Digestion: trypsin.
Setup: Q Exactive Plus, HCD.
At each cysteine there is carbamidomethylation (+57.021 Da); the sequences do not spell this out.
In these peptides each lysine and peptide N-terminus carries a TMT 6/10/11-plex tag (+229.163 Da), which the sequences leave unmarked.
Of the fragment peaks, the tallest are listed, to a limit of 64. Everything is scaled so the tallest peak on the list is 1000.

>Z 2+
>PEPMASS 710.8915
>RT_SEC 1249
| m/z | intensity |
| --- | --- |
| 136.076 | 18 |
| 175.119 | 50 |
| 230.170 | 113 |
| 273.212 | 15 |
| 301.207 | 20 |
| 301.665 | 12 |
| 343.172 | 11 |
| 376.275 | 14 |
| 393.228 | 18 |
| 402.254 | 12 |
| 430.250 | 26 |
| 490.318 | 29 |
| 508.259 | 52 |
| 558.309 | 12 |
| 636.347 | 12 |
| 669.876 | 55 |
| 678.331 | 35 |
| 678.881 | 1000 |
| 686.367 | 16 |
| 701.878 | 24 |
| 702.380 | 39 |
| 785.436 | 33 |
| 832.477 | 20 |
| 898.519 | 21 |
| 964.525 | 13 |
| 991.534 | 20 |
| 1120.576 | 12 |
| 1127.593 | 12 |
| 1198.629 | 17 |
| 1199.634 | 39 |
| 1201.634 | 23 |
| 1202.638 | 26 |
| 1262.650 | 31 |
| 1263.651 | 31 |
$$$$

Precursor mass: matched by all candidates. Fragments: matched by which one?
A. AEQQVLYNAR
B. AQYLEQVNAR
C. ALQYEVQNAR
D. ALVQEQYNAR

Which one? A, AEQQVLYNAR.

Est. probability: 99%
Labelled peaks: 175.119 -> y1+; 636.347 -> y5+; 991.534 -> y8+; 1120.576 -> y9+; 301.207 -> b1+; 430.250 -> b2+; 558.309 -> b3+; 686.367 -> b4+; 785.436 -> b5+; 898.519 -> b6+; 343.172 -> y3-NH3+; 273.212 -> a1+; 402.254 -> a2+; 702.380 -> precursor-NH3++; 136.076 -> imm(Y); 230.170 -> whole tag